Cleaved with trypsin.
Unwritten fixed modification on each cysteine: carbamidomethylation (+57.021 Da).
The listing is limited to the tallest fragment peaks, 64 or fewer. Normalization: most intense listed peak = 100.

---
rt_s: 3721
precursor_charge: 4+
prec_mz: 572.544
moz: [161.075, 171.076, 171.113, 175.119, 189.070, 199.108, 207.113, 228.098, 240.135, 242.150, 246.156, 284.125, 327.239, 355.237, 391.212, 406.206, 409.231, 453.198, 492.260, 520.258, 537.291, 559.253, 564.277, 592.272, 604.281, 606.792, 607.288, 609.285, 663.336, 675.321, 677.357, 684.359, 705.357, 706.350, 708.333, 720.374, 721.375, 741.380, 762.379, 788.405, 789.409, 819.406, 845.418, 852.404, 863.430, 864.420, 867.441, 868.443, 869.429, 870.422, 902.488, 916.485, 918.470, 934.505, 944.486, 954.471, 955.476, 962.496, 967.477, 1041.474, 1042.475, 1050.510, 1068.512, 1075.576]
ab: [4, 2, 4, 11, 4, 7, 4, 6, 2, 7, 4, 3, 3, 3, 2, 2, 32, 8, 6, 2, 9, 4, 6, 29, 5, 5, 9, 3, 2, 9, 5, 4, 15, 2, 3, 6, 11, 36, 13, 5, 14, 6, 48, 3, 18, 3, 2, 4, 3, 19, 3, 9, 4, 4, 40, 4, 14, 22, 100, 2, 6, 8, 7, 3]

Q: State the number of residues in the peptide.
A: 21 residues.

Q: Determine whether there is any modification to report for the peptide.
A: Yes. Reportable: cyclisation to pyroglutamate on the N-terminus.

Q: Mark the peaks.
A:
ion	m/z
y1 +R	175.119
y3 +PH	409.231
y4 +Q	537.291
y5 +F	684.359
y6 +G	741.380
y7 +E	870.422
y8 +P	967.477
y11++ +GST	606.792
y12++ +I	663.336
b5	592.272
b6 +I	705.357
b7 +G	762.379
b8 +T	863.430
b9 +V	962.496
b10 +I	1075.576
y4-NH3	520.258
y9-H2O	1050.510
b8-H2O	845.418
b9-H2O	944.486
a5	564.277
a9	934.505
internal-IG	171.113
internal-TP	199.108
internal-PEG	284.125
internal-PEGFQ	559.253

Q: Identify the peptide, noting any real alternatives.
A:
#1 [Gln->pyro-Glu]-QTLEHIGTVIGSTPEGFQPHR, near certain

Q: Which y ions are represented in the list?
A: y1, y3, y4, y5, y6, y7, y8, y11 and y12.

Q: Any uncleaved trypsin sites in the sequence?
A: Missed sites: 0.

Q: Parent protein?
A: Transketolase-like pyrimidine-binding domain-containing protein (SMACR_04160, A0A8S8ZP83), residues 48 to 68.